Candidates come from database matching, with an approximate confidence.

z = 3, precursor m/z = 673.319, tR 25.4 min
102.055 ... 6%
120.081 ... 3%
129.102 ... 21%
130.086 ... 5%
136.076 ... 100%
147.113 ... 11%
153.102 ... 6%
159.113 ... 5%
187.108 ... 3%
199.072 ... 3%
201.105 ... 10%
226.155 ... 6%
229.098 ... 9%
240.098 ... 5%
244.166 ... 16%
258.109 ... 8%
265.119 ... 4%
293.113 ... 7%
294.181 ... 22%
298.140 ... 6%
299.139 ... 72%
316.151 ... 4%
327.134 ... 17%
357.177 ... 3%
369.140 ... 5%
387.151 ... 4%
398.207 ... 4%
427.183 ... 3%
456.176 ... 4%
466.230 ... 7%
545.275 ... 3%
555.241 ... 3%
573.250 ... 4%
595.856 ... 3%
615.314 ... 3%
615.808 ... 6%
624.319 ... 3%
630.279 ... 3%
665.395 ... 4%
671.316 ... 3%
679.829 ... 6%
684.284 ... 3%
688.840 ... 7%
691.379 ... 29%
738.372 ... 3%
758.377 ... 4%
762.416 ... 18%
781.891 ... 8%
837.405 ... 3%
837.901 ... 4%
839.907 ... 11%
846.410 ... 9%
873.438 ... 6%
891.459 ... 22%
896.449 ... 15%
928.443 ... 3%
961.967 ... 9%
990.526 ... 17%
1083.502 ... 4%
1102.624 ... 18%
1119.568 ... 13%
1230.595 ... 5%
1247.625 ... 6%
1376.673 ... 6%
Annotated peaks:
m/z 147.11: y(1)
m/z 294.18: y(2)
m/z 466.23: y(4)
m/z 691.38: y(6)
m/z 762.42: y(7)
m/z 891.46: y(8)
m/z 990.53: y(9)
m/z 1119.57: y(10)
m/z 1247.63: y(11)
m/z 624.32: y(11)++
m/z 1376.67: y(12)
m/z 688.84: y(12)++
m/z 738.37: y(13)++
m/z 781.89: y(14)++
m/z 846.41: y(15)++
m/z 327.13: b(2)
m/z 456.18: b(3)
m/z 129.10: y(1)-H2O
m/z 130.09: y(1)-NH3
m/z 1230.60: y(11)-NH3
m/z 615.31: y(11)-H2O++
m/z 615.81: y(11)-NH3++
m/z 679.83: y(12)-H2O++
m/z 837.41: y(15)-H2O++
m/z 837.90: y(15)-NH3++
m/z 299.14: a(2)
m/z 159.11: int. SV-CO
m/z 187.11: int. SV
m/z 226.16: int. PK
m/z 240.10: int. EQ-H2O
m/z 258.11: int. EQ
m/z 265.12: int. YE-CO
m/z 293.11: int. YE
m/z 298.14: int. EAP
m/z 316.15: int. ESV
m/z 357.18: int. VEQ
m/z 369.14: int. EQE-H2O
m/z 387.15: int. EQE
m/z 398.21: int. PKGD
m/z 545.28: int. PKGDF
m/z 102.06: immonium E
m/z 120.08: immonium F
m/z 136.08: immonium Y
Top hit: YYESVEQEVEAPKGDFK - 99%
Mods: none; Theoretical neutral mass: 2016.9317 Da; Share of listed intensity explained: 78%; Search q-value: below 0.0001; Precursor neutral mass: 2016.935 Da; Residues the ladder does not order: P12-K13, G14-D15

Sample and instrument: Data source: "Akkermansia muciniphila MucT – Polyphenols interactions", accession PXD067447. The specimen is from Akkermansia muciniphila ATCC BAA-835. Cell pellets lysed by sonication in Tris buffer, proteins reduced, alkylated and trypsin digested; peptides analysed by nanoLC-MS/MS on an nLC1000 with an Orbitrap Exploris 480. Proteolysis was carried out with trypsin. Acquired on Orbitrap Exploris 480 with HCD.